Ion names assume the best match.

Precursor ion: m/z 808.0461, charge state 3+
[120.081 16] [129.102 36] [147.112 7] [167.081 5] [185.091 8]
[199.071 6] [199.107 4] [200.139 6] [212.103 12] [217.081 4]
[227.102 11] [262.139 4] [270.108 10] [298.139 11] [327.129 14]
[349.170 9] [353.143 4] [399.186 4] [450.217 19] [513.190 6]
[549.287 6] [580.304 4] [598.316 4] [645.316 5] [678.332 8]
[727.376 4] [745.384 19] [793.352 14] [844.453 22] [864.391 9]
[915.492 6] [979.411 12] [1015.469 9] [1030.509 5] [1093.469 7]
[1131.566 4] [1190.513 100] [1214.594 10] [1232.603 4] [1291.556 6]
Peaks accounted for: {"imm(F)": 120.08, "y1-18": 129.10, "y1": 147.11, "DT-18 internal": 199.07, "TP internal": 199.11, "b2": 200.14, "PN internal": 212.10, "DT internal": 217.08, "PE internal": 227.10, "y2": 262.14, "APE internal": 298.14, "PND internal": 327.13, "y3": 349.17, "PEAT internal": 399.19, "y4": 450.22, "PNDAD internal": 513.19, "y5": 549.29, "b6-18": 580.30, "b6": 598.32, "y6": 678.33, "b7-18": 727.38, "b7": 745.38, "y7": 793.35, "b8": 844.45, "y8": 864.39, "b9": 915.49, "y9": 979.41, "b10": 1030.51, "y10": 1093.47, "b11": 1131.57, "y11": 1190.51, "b12-18": 1214.59, "b12": 1232.60, "y12": 1291.56}
Peptide call: KAPEATFVADTTPNDADEVTSDK (99%)
Modifications: none
Elemental formula: C102H160N26O42
Precursor mass error: -0.8 ppm
Explained intensity: 91%
Bond coverage: 18 of 22
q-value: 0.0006
Observed mass: 2421.116 Da
Stretches of unproven order: K1-A2, P3-T6

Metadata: Enzyme: trypsin. Instrument of acquisition: Q Exactive. Fragments with a clear isotope pattern were recalculated as singly charged ions.